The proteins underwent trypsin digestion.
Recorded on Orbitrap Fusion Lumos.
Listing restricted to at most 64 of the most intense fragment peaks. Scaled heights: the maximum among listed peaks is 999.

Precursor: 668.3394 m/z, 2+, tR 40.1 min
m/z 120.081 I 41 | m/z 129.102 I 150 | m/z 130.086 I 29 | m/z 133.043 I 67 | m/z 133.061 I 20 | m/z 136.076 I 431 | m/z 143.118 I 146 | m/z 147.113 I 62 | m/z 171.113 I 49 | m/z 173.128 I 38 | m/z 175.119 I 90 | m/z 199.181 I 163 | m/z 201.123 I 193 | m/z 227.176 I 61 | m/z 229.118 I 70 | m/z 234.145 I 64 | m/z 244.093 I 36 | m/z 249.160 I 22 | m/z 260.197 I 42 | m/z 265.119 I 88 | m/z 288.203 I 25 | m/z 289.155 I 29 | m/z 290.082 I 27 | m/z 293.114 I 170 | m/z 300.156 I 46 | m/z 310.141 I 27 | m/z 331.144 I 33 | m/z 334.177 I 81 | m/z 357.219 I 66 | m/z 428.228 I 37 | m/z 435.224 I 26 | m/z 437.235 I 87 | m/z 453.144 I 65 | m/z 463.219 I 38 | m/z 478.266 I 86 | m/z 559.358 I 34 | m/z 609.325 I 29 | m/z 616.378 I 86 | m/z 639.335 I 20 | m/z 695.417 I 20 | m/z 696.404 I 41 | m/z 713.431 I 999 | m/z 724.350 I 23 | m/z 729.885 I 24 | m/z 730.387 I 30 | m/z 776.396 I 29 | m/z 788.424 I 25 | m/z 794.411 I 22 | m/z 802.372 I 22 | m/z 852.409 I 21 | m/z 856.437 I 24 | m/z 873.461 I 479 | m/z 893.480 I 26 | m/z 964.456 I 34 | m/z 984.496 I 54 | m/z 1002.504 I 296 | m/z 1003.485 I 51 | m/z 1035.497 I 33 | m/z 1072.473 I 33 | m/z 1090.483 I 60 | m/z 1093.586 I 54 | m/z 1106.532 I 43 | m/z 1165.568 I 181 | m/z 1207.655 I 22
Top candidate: GIYEC(cam)PGGTILR (99%)
Molecular formula: C58H94N16O18S; Precursor mass error: -0.8 ppm; Explained intensity: 71%; Backbone bonds with an ion: 8 of 11; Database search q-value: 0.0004; Measured neutral mass: 1334.664 Da
Peak assignments:
m/z 120.081 I 41 ? | m/z 129.102 I 150 ? | m/z 130.086 I 29 ? | m/z 133.043 I 67 immonium C(cam) | m/z 133.061 I 20 ? | m/z 136.076 I 431 immonium Y | m/z 143.118 I 146 a2 | m/z 147.113 I 62 ? | m/z 171.113 I 49 b2 | m/z 173.128 I 38 ? | m/z 175.119 I 90 y1 | m/z 199.181 I 163 internal IL-CO | m/z 201.123 I 193 ? | m/z 227.176 I 61 internal IL | m/z 229.118 I 70 ? | m/z 234.145 I 64 ? | m/z 244.093 I 36 ? | m/z 249.160 I 22 ? | m/z 260.197 I 42 ? | m/z 265.119 I 88 internal YE-CO | m/z 288.203 I 25 y2 | m/z 289.155 I 29 ? | m/z 290.082 I 27 internal EC(cam) | m/z 293.114 I 170 internal YE | m/z 300.156 I 46 ? | m/z 310.141 I 27 ? | m/z 331.144 I 33 ? | m/z 334.177 I 81 b3 | m/z 357.219 I 66 y7++ | m/z 428.228 I 37 y8-H2O++ | m/z 435.224 I 26 a4 | m/z 437.235 I 87 y8++ | m/z 453.144 I 65 internal YEC(cam) | m/z 463.219 I 38 b4 | m/z 478.266 I 86 ? | m/z 559.358 I 34 y5 | m/z 609.325 I 29 ? | m/z 616.378 I 86 y6 | m/z 639.335 I 20 ? | m/z 695.417 I 20 y7-H2O | m/z 696.404 I 41 y7-NH3 | m/z 713.431 I 999 y7 | m/z 724.350 I 23 ? | m/z 729.885 I 24 ? | m/z 730.387 I 30 ? | m/z 776.396 I 29 ? | m/z 788.424 I 25 ? | m/z 794.411 I 22 ? | m/z 802.372 I 22 ? | m/z 852.409 I 21 ? | m/z 856.437 I 24 y8-NH3 | m/z 873.461 I 479 y8 | m/z 893.480 I 26 ? | m/z 964.456 I 34 ? | m/z 984.496 I 54 y9-H2O | m/z 1002.504 I 296 y9 | m/z 1003.485 I 51 ? | m/z 1035.497 I 33 ? | m/z 1072.473 I 33 ? | m/z 1090.483 I 60 ? | m/z 1093.586 I 54 ? | m/z 1106.532 I 43 ? | m/z 1165.568 I 181 y10 | m/z 1207.655 I 22 ?